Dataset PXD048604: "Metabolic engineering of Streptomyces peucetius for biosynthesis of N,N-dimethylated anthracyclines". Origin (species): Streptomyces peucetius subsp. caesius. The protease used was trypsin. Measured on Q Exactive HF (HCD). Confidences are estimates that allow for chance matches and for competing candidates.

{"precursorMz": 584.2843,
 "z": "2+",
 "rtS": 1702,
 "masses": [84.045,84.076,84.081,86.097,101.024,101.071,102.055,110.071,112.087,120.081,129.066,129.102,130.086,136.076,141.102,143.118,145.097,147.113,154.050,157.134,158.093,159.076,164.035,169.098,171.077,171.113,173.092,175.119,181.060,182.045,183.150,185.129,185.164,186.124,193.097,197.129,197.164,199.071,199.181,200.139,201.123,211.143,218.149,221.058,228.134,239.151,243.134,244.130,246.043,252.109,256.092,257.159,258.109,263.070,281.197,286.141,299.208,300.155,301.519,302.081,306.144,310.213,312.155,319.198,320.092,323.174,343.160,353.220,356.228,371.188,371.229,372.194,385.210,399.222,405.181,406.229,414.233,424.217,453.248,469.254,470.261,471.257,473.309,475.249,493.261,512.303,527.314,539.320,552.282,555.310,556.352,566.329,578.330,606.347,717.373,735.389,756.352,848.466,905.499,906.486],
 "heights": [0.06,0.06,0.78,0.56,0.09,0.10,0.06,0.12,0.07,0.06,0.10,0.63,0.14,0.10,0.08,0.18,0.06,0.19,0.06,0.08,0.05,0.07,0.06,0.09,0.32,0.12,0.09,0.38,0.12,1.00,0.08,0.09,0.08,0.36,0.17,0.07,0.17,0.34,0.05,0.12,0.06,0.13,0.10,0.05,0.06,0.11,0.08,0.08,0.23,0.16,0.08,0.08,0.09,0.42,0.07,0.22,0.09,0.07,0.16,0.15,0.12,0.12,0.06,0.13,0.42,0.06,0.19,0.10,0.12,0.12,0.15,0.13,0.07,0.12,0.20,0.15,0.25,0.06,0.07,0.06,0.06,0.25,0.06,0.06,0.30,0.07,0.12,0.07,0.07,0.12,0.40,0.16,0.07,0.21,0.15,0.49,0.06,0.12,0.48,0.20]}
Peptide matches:
1) DM(ox)GIELSSTAK [0.99]
Monoisotopic mass: 1166.5489 Da
Error: +4.4 ppm
Bond coverage: 9 of 10
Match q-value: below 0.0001
Assigned peaks:
immonium E-H2O	84.045
immonium K-NH3	84.081
immonium L/I	86.097
immonium E	102.055
y1-H2O	129.102
y1-NH3	130.086
y1	147.113
b2-CH4SO	199.071
y2-H2O	200.139
y2-NH3	201.123
y2	218.149
b3-CH4SO	256.092
b2	263.070
int GIE	300.155
b3-H2O	302.081
y3	319.198
b3	320.092
y4	406.229
y9^2	453.248
y5-H2O	475.249
y5	493.261
precursor-CH4SO^2	552.282
y6	606.347
y7-H2O	717.373
y7	735.389
y8	848.466
y9	905.499